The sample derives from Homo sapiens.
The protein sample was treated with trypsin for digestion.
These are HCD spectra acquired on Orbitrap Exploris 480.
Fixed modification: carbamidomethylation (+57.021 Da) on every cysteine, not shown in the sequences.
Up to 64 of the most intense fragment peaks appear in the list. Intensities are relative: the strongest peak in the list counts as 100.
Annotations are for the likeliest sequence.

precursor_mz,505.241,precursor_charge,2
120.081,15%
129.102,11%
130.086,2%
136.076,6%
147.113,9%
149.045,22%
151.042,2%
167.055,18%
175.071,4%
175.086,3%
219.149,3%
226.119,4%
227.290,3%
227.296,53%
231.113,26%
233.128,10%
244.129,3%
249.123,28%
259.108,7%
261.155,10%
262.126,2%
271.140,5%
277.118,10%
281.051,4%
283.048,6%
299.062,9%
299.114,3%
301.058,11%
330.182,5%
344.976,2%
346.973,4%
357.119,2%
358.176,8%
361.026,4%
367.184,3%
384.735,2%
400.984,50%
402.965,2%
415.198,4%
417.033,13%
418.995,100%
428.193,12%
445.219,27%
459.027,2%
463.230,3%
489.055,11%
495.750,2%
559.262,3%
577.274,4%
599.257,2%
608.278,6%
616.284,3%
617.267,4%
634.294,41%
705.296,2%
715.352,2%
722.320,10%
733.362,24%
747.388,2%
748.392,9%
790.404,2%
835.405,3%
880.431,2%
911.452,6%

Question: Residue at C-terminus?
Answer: Lysine, K.

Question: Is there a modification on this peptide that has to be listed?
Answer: Yes. The peptide carries the following: oxidation on W6.

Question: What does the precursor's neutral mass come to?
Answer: Applying (m/z − 1.00728) × 2 yields 1008.467 Da.

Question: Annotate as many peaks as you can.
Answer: {"147.113": "y1", "261.155": "y2", "463.230": "y3", "577.274": "y4", "634.294": "y5", "733.362": "y6", "367.184": "y6++", "880.431": "y7", "277.118": "b2", "129.102": "y1-H2O", "130.086": "y1-NH3", "244.129": "y2-NH3", "445.219": "y3-H2O", "559.262": "y4-H2O", "617.267": "y5-NH3", "259.108": "b2-H2O", "358.176": "b3-H2O", "415.198": "b4-H2O", "249.123": "a2", "271.140": "VGN internal", "120.081": "imm F"}

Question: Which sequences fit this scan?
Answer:
- EFVGNW(ox)NK, good